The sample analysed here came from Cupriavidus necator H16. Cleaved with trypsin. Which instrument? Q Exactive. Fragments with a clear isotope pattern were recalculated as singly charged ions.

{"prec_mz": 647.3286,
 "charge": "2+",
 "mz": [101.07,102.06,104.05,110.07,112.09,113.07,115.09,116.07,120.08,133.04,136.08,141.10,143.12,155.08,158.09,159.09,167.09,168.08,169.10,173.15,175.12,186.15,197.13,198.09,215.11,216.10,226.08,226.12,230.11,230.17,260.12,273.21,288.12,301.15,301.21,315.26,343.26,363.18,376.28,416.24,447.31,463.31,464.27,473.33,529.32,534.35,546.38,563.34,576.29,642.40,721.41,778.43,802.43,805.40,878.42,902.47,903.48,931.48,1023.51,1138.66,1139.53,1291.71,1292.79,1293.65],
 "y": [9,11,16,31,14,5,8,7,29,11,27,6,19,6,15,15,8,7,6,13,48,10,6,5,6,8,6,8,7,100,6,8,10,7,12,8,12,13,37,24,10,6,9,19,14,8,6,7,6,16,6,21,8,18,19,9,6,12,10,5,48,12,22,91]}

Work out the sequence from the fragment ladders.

Precursor m/z 647.3286, charge 2+, neutral mass 1292.643 Da.

y ladder from the C-terminus, baseline water + proton = 19.018:
y1 175.12: +156.10 = R
y3 363.18: +188.06 = a gap that fits G + M, or S + T (order open)
y? 878.42: +515.24 = an unread stretch
Between the last y ion and the whole peptide (MH+): 415.23 = a gap that fits W, or A + D, or E + G, after taking off the terminal +229.16 (order open)

b series from the N-terminal end, starting value H+ (1.007):
b1 301.21: +300.20 = A with the terminal +229.16
b2 416.24: +115.03 = D
b3 529.32: +113.08 = L/I
b4 642.40: +113.08 = L/I
b5 802.43: +160.03 = C(+57.02)
b6 931.48: +129.05 = E
Gap from the last b ion to MH+ - H2O: 344.16 = an unread stretch

These singly charged ions give only part of the sequence: [TMT6plex]-ADLLC[Carbamidomethyl]E[188.06]R. L = Leu or Ile.

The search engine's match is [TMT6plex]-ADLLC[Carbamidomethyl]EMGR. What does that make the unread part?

Gap 188.06 -> MG (188.062)
Whole peptide: calculated 1292.642 Da, measured 1292.643.

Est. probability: 99%
Annotation:
102.06  imm(E)
104.05  imm(M)
112.09  imm(R-NH3)
133.04  imm(C(cam))
158.09  y1-NH3
175.12  y1
215.11  y2-NH3
230.17  whole tag
273.21  a1
301.21  b1
363.18  y3
416.24  b2
529.32  b3
642.40  b4
802.43  b5
878.42  y7
903.48  a6
931.48  b6
1293.65  p